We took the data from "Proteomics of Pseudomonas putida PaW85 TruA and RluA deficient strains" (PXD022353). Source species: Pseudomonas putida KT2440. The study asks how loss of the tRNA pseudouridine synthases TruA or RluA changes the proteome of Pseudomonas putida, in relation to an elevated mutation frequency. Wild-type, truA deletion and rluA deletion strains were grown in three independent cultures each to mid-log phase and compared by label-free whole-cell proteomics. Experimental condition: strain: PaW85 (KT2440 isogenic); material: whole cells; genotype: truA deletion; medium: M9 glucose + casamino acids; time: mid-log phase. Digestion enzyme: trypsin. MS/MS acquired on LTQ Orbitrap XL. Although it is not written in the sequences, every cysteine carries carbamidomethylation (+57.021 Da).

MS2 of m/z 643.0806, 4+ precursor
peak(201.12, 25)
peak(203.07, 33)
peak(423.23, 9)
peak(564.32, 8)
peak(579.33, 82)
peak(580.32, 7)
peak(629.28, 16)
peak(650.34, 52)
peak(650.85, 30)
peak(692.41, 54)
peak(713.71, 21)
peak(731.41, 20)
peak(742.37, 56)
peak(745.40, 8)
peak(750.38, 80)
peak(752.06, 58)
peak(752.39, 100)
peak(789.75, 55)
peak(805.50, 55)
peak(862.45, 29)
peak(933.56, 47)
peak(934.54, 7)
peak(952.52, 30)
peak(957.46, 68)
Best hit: SDLDALRDAIAEGDGHQLLGVFTR (confident)
Modifications: none
Chemical formula: C110H177N33O38
Monoisotopic mass: 2568.2932 Da
Cleavages seen: 12 of 23
From protein: 3-phosphoshikimate 1-carboxyvinyltransferase (aroA, Q88M05)
Stretches of unproven order: S1-D2, A5-A9, A11-E12, G13-D14, G15-H16, G20-V21, F22-R24
Peaks accounted for: y(3) +FTR (423.23), y(5) +GV (579.33), y(6) +L (692.41), y(7) +L (805.50), y(8) +Q (933.56), y(10)^2 +GH (564.32), y(12)^2 +GD (650.34), y(14)^2 +AE (750.38), y(20)^3 (713.71), y(21)^3 +D (752.06), y(22)^3 +L (789.75), b(2) +SD (203.07), b(9) (957.46), y(21)^3 13C (752.39)